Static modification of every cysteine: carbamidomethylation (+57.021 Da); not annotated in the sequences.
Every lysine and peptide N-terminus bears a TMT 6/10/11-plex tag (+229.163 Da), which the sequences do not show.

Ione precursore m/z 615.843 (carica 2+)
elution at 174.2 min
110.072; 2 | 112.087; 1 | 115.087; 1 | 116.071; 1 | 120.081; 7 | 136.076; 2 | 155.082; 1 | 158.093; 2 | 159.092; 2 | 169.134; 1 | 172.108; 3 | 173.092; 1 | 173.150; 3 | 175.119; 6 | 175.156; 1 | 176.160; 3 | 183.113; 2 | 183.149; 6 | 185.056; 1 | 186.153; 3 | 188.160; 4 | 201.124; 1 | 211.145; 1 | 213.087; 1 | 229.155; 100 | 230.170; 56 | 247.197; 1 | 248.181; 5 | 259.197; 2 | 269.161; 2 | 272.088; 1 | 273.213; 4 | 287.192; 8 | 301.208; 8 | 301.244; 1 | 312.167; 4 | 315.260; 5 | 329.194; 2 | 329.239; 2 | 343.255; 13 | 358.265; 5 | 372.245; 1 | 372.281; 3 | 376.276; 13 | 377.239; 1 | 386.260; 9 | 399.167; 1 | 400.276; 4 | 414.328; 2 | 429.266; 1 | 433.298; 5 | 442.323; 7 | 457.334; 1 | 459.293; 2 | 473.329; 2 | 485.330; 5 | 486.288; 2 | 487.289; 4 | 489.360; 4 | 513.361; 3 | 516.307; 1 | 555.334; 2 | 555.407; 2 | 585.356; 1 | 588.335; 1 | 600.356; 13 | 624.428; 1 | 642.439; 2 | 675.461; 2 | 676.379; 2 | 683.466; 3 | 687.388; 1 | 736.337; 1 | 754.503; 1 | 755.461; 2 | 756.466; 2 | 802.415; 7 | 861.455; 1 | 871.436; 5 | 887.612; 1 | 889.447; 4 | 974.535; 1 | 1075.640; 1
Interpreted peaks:
y2	229.155
intact tag	230.170
b4	600.356
b2	386.260
b1	287.192
b6	802.415
b3	485.330
b7-H2O	871.436
a2	358.265
b7	889.447
a1	259.197
b5	687.388
y4	429.266
a3	457.334
a7	861.455
y2-H2O	211.145
Peptide candidates:
* GVVDSDSLPL (firm, 99%)
Modifications: only the fixed ones
Formula: C51[13C]4H92N11[15N]O19
Calculated mass: 1229.6706 Da
Intensity explained: 54%
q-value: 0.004
Species: Emiliania huxleyi
Observed mass: 1229.671 Da
Termini: one end was not made by the enzyme

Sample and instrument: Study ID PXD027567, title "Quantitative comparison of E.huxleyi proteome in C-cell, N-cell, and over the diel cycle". The sample was taken from Emiliania huxleyi. Peptides were produced with trypsin as the protease. MS instrument: Q Exactive HF | fragmentation: HCD.